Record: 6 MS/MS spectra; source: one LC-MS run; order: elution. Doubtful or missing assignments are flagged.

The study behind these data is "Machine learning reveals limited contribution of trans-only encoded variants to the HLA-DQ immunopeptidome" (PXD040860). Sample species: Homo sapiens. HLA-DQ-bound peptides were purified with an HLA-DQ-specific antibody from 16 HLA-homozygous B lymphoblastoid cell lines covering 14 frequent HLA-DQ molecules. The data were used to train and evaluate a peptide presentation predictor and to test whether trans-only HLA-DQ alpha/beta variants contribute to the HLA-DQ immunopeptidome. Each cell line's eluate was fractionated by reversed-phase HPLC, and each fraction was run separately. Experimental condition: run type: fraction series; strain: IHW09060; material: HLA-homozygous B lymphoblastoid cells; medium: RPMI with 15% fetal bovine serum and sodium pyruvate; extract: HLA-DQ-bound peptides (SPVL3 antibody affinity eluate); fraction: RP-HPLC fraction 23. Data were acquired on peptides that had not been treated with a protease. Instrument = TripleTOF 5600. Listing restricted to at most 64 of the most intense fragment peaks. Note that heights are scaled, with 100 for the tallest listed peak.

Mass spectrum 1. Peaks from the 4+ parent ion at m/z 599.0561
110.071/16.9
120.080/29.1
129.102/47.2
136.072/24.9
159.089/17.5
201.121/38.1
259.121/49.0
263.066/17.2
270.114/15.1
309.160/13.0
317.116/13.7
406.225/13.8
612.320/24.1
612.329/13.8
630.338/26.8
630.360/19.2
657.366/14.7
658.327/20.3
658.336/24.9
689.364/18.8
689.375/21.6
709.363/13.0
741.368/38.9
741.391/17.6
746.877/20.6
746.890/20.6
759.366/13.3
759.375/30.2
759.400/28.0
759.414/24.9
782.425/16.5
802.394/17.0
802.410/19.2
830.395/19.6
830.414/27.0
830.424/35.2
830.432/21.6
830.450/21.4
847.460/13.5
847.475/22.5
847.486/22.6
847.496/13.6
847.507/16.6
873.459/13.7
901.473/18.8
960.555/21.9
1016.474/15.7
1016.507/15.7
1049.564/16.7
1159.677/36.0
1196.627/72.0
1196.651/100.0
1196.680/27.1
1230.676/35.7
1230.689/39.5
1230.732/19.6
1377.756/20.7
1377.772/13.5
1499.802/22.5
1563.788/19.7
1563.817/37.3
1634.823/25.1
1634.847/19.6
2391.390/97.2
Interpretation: DLRSWTAADM(+15.99)AAQITKRKWE
Reliability: 0.90
Could also be: none in contention
Identified fragments:
| m/z | ion |
|---|---|
| 847.475 | y6 |
| 960.555 | y7 +I |
| 1230.689 | y10 +AAQ |
| 689.364 | y11^2 +M(+15.99) |
| 746.877 | y12^2 +D |
| 1563.788 | y13 +A |
| 1634.823 | y14 +A |
| 658.327 | b5 |
| 759.375 | b6 +T |
| 830.414 | b7 +A |
| 1016.474 | b9 +AD |
| 830.450 | y6-NH3 |
| 657.366 | y11-CH4SO^2 |
| 1499.802 | y13-CH4SO |
| 741.368 | b6-H2O |
| 201.121 | a2 |
| 630.338 | a5 |
| 802.410 | a7 |
| 159.089 | immonium W |

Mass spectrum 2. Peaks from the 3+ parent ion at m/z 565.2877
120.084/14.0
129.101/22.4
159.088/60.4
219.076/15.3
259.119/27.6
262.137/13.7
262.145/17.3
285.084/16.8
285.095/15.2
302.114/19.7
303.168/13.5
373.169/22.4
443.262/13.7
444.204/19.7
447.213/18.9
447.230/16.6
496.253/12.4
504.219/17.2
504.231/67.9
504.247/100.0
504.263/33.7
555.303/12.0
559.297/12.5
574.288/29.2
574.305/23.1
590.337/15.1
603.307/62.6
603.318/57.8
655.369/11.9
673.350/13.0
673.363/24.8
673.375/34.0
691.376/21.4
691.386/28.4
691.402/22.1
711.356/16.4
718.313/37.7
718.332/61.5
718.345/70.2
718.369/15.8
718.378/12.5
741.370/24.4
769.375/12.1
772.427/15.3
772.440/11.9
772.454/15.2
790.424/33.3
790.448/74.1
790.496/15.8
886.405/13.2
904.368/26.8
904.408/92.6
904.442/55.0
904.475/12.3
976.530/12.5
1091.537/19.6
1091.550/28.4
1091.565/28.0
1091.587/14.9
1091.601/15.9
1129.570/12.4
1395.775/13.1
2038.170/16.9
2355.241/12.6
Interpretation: KNISFTVWDVGGQDK
Reliability: 0.99
Could also be: none in contention
Identified fragments:
| m/z | ion |
|---|---|
| 262.137 | y2 +DK |
| 447.213 | y4 +GQ |
| 504.247 | y5 +G |
| 603.307 | y6 +V |
| 718.332 | y7 +D |
| 904.408 | y8 +W |
| 443.262 | b4 |
| 590.337 | b5 +F |
| 691.376 | b6 +T |
| 790.448 | b7 +V |
| 976.530 | b8 +W |
| 1091.550 | b9 +D |
| 129.101 | y1-H2O |
| 373.169 | y3-NH3 |
| 886.405 | y8-H2O |
| 444.204 | y8-NH3^2 |
| 673.363 | b6-H2O |
| 772.440 | b7-H2O |
| 559.297 | p-H2O^3 |

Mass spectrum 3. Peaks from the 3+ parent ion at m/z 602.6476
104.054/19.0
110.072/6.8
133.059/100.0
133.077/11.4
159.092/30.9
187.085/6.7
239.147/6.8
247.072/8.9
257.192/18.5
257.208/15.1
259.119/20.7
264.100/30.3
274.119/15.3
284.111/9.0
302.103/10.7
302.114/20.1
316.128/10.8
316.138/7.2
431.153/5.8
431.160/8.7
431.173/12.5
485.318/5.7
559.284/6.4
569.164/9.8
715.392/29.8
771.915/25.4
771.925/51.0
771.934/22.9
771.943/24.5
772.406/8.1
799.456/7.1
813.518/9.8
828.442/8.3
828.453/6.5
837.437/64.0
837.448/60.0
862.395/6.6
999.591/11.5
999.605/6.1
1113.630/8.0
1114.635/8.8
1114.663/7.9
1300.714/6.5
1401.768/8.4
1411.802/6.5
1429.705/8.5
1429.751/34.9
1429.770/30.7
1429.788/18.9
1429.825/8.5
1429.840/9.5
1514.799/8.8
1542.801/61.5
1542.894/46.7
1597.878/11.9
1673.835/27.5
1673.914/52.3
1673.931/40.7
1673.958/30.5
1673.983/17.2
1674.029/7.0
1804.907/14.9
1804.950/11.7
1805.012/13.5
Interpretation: KKVEKTVWDWELMN
Reliability: 0.99
Could also be: none in contention
Identified fragments:
| m/z | ion |
|---|---|
| 133.059 | y1 +N |
| 264.100 | y2 +M |
| 257.192 | b2 +KK |
| 485.318 | b4 +VE |
| 813.518 | b7 +KTV |
| 999.605 | b8 +W |
| 1114.635 | b9 +D |
| 1300.714 | b10 +W |
| 1429.751 | b11 +E |
| 715.392 | b11^2 |
| 1542.801 | b12 +L |
| 771.915 | b12^2 |
| 1673.835 | b13 +M |
| 837.437 | b13^2 |
| 247.072 | y2-NH3 |
| 828.442 | b13-H2O^2 |
| 1401.768 | a11 |
| 431.153 | internal DWE |
| 104.054 | immonium M |
| 159.092 | immonium W |

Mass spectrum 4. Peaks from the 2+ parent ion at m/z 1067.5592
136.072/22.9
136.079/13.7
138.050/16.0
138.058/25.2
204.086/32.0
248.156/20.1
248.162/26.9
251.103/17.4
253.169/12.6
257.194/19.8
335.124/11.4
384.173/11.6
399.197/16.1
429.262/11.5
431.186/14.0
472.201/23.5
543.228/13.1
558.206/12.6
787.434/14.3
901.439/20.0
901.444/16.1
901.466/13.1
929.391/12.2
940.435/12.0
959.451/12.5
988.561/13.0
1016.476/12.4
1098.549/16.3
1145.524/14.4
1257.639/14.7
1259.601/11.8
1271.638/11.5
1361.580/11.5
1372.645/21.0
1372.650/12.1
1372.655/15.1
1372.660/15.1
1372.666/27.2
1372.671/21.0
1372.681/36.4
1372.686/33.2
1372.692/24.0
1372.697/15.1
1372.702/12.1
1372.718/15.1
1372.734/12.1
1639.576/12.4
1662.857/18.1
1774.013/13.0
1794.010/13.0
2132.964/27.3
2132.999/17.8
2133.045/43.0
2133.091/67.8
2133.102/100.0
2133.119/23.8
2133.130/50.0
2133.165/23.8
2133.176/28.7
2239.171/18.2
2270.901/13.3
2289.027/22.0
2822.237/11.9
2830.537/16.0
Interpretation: LNEDLRSWTAADMAAQITK
Reliability: 0.60
Could also be: none in contention
Identified fragments:
| m/z | ion |
|---|---|
| 248.162 | y2 +TK |
| 1662.857 | y15 |
| 472.201 | b4 |
| 1257.639 | b11 |
| 1372.650 | b12 +D |
| 1098.549 | b9-NH3 |

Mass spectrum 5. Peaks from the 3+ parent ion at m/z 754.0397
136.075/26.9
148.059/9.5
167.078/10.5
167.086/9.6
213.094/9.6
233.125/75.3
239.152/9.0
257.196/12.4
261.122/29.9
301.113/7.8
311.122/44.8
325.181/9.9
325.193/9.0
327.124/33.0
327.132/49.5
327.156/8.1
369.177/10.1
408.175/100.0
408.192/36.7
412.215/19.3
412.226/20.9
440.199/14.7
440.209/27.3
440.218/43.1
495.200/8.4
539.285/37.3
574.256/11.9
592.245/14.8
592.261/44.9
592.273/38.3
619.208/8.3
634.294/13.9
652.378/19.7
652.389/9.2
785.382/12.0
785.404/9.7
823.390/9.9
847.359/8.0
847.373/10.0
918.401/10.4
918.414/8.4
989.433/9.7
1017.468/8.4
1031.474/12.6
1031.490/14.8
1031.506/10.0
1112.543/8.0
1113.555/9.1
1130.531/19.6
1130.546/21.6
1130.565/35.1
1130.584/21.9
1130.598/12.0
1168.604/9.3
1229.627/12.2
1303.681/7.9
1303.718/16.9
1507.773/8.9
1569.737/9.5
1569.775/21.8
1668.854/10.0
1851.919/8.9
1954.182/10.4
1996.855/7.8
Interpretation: DPNIVIAKMDATANDVPSPYE
Reliability: 0.99
Could also be: none in contention
Identified fragments:
| m/z | ion |
|---|---|
| 148.059 | y1 +E |
| 311.122 | y2 +Y |
| 408.175 | y3 +P |
| 495.200 | y4 +S |
| 592.261 | y5 +P |
| 213.094 | b2 +DP |
| 327.132 | b3 +N |
| 440.218 | b4 +I |
| 539.285 | b5 +V |
| 652.378 | b6 +I |
| 1168.604 | b11 |
| 1569.775 | b15 |
| 785.382 | b15^2 |
| 1668.854 | b16 +V |
| 574.256 | y5-H2O |
| 918.414 | b18-NH3^2 |
| 412.215 | a4 |
| 1130.546 | p^2 |
| 301.113 | internal AND |
| 325.193 | internal PNI |
| 136.075 | immonium Y |

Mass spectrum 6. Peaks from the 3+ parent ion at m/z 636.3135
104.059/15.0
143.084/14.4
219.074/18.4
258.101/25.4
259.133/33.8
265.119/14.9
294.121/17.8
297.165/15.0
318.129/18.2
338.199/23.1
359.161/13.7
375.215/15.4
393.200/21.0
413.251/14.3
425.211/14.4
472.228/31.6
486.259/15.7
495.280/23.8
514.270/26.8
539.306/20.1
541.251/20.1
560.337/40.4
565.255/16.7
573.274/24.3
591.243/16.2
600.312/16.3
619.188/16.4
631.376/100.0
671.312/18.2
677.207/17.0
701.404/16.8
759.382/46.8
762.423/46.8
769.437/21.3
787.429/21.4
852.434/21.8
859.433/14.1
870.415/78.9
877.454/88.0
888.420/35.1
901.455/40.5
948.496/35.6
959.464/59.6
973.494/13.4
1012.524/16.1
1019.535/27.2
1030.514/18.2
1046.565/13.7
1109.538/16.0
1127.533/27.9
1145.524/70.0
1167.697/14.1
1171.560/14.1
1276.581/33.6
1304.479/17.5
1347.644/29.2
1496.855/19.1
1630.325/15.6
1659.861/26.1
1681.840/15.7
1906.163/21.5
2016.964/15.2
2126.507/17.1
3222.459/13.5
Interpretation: EDLRSWTAADMAAQITK
Reliability: 0.90
Could also be: none in contention
Identified fragments:
| m/z | ion |
|---|---|
| 560.337 | y5 |
| 631.376 | y6 +A |
| 762.423 | y7 +M |
| 877.454 | y8 +D |
| 948.496 | y9 +A |
| 1019.535 | y10 +A |
| 514.270 | b4 |
| 888.420 | b7 +SWT |
| 959.464 | b8 +A |
| 1030.514 | b9 +A |
| 1145.524 | b10 +D |
| 573.274 | b10^2 |
| 1276.581 | b11 +M |
| 1347.644 | b12 +A |
| 859.433 | y8-H2O |
| 870.415 | b7-H2O |
| 1012.524 | b9-H2O |
| 1127.533 | b10-H2O |
| 143.084 | internal AA |
| 359.161 | internal TAAD |